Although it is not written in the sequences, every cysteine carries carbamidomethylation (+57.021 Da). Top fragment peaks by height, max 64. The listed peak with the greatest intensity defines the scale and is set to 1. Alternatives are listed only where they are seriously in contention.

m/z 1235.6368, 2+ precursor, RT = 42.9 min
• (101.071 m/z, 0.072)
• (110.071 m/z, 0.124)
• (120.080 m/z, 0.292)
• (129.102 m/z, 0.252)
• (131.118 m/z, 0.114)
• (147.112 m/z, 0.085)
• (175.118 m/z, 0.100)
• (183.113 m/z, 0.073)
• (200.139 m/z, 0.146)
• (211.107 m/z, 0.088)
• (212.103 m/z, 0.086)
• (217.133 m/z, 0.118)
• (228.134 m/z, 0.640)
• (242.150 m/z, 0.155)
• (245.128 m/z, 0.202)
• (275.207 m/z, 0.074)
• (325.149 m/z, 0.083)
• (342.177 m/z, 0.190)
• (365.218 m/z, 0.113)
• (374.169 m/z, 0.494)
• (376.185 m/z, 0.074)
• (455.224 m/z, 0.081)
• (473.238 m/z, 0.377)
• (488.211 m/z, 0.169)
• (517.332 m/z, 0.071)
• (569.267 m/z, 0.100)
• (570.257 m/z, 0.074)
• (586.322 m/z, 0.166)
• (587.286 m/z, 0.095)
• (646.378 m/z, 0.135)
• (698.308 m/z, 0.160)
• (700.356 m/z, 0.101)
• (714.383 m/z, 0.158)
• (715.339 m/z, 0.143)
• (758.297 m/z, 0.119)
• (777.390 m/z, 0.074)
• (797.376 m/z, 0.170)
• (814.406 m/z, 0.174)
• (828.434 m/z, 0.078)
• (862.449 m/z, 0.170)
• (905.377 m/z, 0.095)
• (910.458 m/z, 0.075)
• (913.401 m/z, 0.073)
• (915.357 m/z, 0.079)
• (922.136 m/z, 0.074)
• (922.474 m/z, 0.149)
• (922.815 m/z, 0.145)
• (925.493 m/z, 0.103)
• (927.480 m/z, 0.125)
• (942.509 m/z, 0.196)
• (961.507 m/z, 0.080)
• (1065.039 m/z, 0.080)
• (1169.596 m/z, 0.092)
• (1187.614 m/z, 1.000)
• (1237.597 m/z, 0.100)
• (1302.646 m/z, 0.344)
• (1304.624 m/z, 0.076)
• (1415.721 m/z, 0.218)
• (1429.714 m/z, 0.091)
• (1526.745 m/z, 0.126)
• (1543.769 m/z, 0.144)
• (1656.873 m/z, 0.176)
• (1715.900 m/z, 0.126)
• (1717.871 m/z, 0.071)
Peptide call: NLNPFEVLQIDPEVTDEEIKK (99%)
Calculated mass: 2469.2639 Da | Intensity explained: 75% | Species: Homo sapiens | Observed mass: 2469.259 Da
Annotation: 101.07 = Imm-Q | 120.08 = Imm-F | 129.10 = y1-H2O | 147.11 = y1 | 200.14 = a2 | 211.11 = b2-NH3 | 212.10 = internal NP | 217.13 = internal PF-CO | 228.13 = b2 | 242.15 = internal LQ | 245.13 = internal PF | 275.21 = y2 | 325.15 = b3-NH3 | 342.18 = b3 | 374.17 = internal PFE | 376.19 = internal FEV | 473.24 = internal PFEV | 488.21 = internal NPFE | 517.33 = y4 | 569.27 = b5-NH3 | 586.32 = internal PFEVL | 646.38 = y5 | 698.31 = b6-NH3 | 714.38 = internal PFEVLQ | 715.34 = b6 | 797.38 = b7-NH3 | 814.41 = b7 | 862.45 = y7 | 910.46 = b8-NH3 | 927.48 = b8 | 961.51 = y8 | 1065.04 = y18 2+ | 1169.60 = y10-H2O | 1187.61 = y10 | 1302.65 = y11 | 1415.72 = y12 | 1526.75 = y13-NH3 | 1543.77 = y13 | 1656.87 = y14

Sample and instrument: Material from Homo sapiens was analysed. Experimental condition: run type: fraction series; strain: HCCLM3; material: cells; health: hepatocellular carcinoma; method: Q Exactive, data-dependent LC-MS/MS. Dissociation method: HCD.